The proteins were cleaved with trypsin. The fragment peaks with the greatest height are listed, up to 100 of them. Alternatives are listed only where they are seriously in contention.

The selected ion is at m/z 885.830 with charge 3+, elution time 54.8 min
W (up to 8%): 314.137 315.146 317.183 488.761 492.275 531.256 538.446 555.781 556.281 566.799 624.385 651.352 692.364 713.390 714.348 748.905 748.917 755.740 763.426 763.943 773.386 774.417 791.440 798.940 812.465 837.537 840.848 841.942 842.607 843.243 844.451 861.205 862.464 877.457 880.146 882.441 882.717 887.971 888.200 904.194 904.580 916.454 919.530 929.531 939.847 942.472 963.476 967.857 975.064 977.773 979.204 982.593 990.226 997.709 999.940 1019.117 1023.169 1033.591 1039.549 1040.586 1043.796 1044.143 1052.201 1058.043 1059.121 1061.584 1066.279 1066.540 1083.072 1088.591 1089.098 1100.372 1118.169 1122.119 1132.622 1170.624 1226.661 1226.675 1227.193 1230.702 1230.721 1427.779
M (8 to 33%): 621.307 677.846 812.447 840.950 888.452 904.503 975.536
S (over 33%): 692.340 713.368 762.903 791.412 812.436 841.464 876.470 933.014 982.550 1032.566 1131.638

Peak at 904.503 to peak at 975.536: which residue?
Between the peaks lies a gap of 71.033, matching alanine (A), for which the residue mass is 71.037.

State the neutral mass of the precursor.
2654.468 Da. Working: subtract the proton mass 1.00728 from the m/z, then multiply by 3.

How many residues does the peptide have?
A total of 25 residues.

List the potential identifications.
1. IAEVYHGRLAMLAVVGALVPDYLGK (confidence 99%)

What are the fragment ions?
692.364 y6 | 791.440 y7 +V | 904.503 y8 +L | 975.536 y9 +A | 1032.566 y10 +G | 1131.638 y11 +V | 1230.702 y12 +V | 651.352 y13^2 +A | 1040.586 y20^2 | 1122.119 y21^2 +Y | 713.368 b6 | 1039.549 b9 +GRL | 555.781 b10^2 +A | 621.307 b11^2 +M | 677.846 b12^2 +L | 713.390 b13^2 +A | 762.903 b14^2 +V | 812.447 b15^2 +V | 840.950 b16^2 +G | 876.470 b17^2 +A | 933.014 b18^2 +L | 982.550 b19^2 +V | 1088.591 b21^2 +PD | 1226.675 b23^2 +YL | 773.386 y7-18 | 774.417 y7-17 | 1227.193 y23-18^2 | 880.146 precursor-17^3 | 556.281 b10^2 13C | 841.464 b16^2 13C | 1089.098 b21^2 13C